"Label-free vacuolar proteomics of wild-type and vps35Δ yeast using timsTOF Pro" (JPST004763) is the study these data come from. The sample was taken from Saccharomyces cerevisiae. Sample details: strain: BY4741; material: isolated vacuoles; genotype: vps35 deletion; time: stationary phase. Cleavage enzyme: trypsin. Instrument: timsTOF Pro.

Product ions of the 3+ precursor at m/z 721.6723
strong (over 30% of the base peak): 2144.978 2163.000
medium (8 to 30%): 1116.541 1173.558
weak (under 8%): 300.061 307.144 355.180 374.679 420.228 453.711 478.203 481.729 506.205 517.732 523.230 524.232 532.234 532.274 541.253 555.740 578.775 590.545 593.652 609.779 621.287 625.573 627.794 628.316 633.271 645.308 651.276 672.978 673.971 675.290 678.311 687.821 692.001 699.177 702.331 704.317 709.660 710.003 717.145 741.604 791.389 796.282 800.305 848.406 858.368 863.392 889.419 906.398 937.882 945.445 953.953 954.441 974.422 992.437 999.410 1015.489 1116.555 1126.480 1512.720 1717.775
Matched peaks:
  2163.000 parent+
  1173.558 y10+
  1512.720 y13+
  628.316 y5+
  633.271 b5-H2O+
  1126.480 b10-H2O+
  524.232 b9++
  889.419 y15++
  523.230 b4+
  506.205 b4-NH3+
  453.711 y7++
  651.276 b5+
  906.398 y7+
  307.144 y2+
  791.389 y6+
  678.311 b12-NH3++
  578.775 y10-NH3++
  863.392 b15-H2O++
  420.228 y3+
  1116.555 y9+
  374.679 b6++
Hits:
1. EQQHQPQNGPLDYAHIC[+57.0215]K (firm)
PTMs: carbamidomethylation on C17; Calculated mass: 2161.9963 Da; Precursor mass error: -0.6 ppm; From protein: Uncharacterized protein YBR126W-A (YBR126W-A, Q8TGU7); Species: Saccharomyces cerevisiae